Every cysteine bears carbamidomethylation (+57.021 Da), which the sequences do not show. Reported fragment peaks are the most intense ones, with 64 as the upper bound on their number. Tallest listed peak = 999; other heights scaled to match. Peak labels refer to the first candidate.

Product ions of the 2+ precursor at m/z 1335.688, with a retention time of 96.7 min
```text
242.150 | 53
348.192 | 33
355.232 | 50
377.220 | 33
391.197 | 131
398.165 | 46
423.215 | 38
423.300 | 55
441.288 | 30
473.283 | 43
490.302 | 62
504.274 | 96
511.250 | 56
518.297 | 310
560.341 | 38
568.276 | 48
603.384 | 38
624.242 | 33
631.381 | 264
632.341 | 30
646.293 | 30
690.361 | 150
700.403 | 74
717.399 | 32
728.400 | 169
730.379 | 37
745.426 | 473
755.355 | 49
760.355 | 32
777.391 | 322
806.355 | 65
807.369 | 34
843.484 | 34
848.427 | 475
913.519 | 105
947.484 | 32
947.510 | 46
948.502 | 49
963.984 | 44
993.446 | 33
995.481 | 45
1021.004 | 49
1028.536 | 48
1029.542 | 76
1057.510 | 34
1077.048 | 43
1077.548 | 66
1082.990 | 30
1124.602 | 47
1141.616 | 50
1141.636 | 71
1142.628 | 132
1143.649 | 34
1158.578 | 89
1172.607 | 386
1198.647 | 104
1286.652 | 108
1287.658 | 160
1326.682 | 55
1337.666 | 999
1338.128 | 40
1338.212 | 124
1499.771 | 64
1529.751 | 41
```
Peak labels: b3 (242.150), b4 (355.232), internal YIN (391.197), a5 (490.302), internal PQDLG (511.250), b5 (518.297), a6 (603.384), b6 (631.381), b7-NH3 (728.400), b7 (745.426), y6 (777.391), y7 (848.427), y19++ (1077.048), y19++ 13C (1077.548), y20++ (1158.578), y10 (1172.607), b11 (1198.647), parent-H2O++ (1326.682)
ID: AGILYINPQDLGWGPQVATWIDSR (0.90)
Modified residues: none
Formula: C123H184N32O35
Calculated monoisotopic mass: 2669.3602 Da
Explained intensity: 47%
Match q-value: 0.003

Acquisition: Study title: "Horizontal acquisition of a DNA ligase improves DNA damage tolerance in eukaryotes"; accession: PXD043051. The sample was obtained from Adineta vaga. The sample: material: whole animal soluble protein extract. Peptides were generated by digestion with trypsin. The mass spectrometer used for acquisition was timsTOF Pro.